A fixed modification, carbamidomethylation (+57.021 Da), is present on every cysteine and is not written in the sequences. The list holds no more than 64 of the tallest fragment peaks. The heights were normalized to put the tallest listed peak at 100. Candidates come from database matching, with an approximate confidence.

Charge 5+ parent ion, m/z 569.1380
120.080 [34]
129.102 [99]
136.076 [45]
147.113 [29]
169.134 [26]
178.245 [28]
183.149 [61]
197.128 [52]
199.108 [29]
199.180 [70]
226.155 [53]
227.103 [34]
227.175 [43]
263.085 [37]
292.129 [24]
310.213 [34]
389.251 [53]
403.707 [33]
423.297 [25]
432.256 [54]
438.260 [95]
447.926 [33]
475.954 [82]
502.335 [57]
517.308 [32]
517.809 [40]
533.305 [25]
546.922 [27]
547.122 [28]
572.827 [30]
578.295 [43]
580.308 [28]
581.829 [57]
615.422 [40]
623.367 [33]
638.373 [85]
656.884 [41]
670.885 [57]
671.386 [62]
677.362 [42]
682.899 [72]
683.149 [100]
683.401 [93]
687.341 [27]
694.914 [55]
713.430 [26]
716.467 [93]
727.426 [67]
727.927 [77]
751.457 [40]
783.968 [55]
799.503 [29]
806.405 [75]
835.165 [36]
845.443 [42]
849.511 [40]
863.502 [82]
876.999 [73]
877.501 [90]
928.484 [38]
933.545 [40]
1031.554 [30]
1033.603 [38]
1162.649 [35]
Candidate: LPETIHVEPKPVIIIEGIM[Oxidation]TLLNKK
Posterior probability: 99%
PTMs: oxidation on M19; Formula: C131H225N31O36S; Bonds covered: 13 of 24; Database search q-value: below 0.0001; Protein: Uridine kinase (udk, A0A2G9IEV2); Protein positions: 96-120; Organism: Prevotella intermedia; Observed mass: 2840.654 Da; Residues whose order the peaks leave open: L1-K10, P11-V12, N23-K24
Marked peaks:
120.080 [34] unknown
129.102 [99] y1-H2O
136.076 [45] unknown
147.113 [29] y1
169.134 [26] unknown
178.245 [28] unknown
183.149 [61] a2
197.128 [52] unknown
199.108 [29] unknown
199.180 [70] unknown
226.155 [53] unknown
227.103 [34] unknown
227.175 [43] unknown
263.085 [37] unknown
292.129 [24] unknown
310.213 [34] int(PVI)
389.251 [53] y3
403.707 [33] unknown
423.297 [25] int(PVII)
432.256 [54] y7^2
438.260 [95] unknown
447.926 [33] unknown
475.954 [82] unknown
502.335 [57] y4
517.308 [32] y9^2
517.809 [40] y9^2+i
533.305 [25] unknown
546.922 [27] unknown
547.122 [28] unknown
572.827 [30] b10^2
578.295 [43] int(PETIH)
580.308 [28] unknown
581.829 [57] y10^2
615.422 [40] y5
623.367 [33] unknown
638.373 [85] y11^2
656.884 [41] unknown
670.885 [57] b12^2
671.386 [62] b12^2+i
677.362 [42] int(PETIHV)
682.899 [72] unknown
683.149 [100] unknown
683.401 [93] unknown
687.341 [27] unknown
694.914 [55] y12^2
713.430 [26] unknown
716.467 [93] y6
727.426 [67] b13^2
727.927 [77] b13^2+i
751.457 [40] y13^2
783.968 [55] b14^2
799.503 [29] y7-CH4SO
806.405 [75] unknown
835.165 [36] unknown
845.443 [42] unknown
849.511 [40] y15^2
863.502 [82] y7
876.999 [73] unknown
877.501 [90] unknown
928.484 [38] unknown
933.545 [40] b17^2
1031.554 [30] unknown
1033.603 [38] y9
1162.649 [35] y10

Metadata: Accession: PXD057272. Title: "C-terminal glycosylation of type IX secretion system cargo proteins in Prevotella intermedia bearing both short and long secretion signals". The sample under study is from Prevotella intermedia ATCC 25611 = DSM 20706. Proteolytic enzyme: trypsin. The data come from Orbitrap Fusion Lumos.